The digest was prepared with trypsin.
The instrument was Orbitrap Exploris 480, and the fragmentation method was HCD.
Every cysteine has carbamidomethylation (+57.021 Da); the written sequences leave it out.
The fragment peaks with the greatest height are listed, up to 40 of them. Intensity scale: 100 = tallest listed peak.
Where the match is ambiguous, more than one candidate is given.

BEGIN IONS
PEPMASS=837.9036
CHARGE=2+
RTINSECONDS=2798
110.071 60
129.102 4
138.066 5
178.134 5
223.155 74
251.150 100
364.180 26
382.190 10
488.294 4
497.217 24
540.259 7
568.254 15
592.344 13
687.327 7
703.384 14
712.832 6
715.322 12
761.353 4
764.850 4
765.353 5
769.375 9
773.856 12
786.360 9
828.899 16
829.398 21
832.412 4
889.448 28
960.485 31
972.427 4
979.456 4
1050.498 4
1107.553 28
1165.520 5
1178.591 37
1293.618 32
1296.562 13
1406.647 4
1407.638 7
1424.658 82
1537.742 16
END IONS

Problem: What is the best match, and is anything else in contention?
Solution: HLMDAFAGESQANRK
Confidence: 99%

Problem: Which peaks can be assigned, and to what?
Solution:
y4: 488.294
y6: 703.384
y8: 889.448
y9: 960.485
y10: 1107.553
y11: 1178.591
y12: 1293.618
y13: 1424.658
y13^2+: 712.832
y14: 1537.742
y14^2+: 769.375
b2: 251.150
b3: 382.190
b4: 497.217
b5: 568.254
b6: 715.322
b7: 786.360
b9: 972.427
b14^2+: 764.850
y1-H2O: 129.102
y13-H2O: 1406.647
y13-NH3: 1407.638
b3-H2O: 364.180
a2: 223.155
a5: 540.259
a6: 687.327
parent-H2O^2+: 828.899
parent-NH3^2+: 829.398
H immonium: 110.071
b14^2+ iso1: 765.353